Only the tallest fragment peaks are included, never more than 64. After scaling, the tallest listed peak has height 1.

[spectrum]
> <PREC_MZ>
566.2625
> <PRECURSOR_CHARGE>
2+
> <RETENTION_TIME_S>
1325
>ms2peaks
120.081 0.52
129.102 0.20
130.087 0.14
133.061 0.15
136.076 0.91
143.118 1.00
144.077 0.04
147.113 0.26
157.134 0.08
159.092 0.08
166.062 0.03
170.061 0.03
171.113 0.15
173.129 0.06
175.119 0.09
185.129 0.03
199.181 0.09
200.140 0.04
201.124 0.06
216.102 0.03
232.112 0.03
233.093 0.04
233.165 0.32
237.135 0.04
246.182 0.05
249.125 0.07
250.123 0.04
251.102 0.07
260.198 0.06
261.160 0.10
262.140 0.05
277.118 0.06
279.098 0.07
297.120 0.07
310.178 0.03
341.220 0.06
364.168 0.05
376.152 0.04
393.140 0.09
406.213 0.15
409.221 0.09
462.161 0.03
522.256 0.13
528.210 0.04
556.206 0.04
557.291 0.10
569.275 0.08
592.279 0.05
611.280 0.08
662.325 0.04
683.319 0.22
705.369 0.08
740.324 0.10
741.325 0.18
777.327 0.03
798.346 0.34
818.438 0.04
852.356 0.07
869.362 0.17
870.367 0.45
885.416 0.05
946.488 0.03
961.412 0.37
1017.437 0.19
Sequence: GIYDNYC[Carbamidomethyl]VK
P(correct): 0.99
Could also be: none close
Calculated mass: 1130.5066 Da
Intensity explained: 49%
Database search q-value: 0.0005
Neutral mass: 1130.510 Da
Labelled peaks:
ion	m/z
y1-H2O	129.102
y1-NH3	130.087
imm. Y	136.076
a2	143.118
y1	147.113
b2	171.113
y2	246.182
internal YD-CO	251.102
internal YD	279.098
internal YDN	393.140
y3	406.213
internal YDNY	556.206
y4	569.275
y5	683.319
y6	798.346
y7	961.412

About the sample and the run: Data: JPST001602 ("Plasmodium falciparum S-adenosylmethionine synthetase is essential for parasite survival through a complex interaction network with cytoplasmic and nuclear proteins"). The sample: organism: Plasmodium falciparum; strain: NF54; extract: streptavidin pull-down of biotinylated proteins; method: nanoLC-MS/MS Orbitrap Exploris 480 DDA positive mode. Peptides were generated by digestion with trypsin. Fragmented by HCD.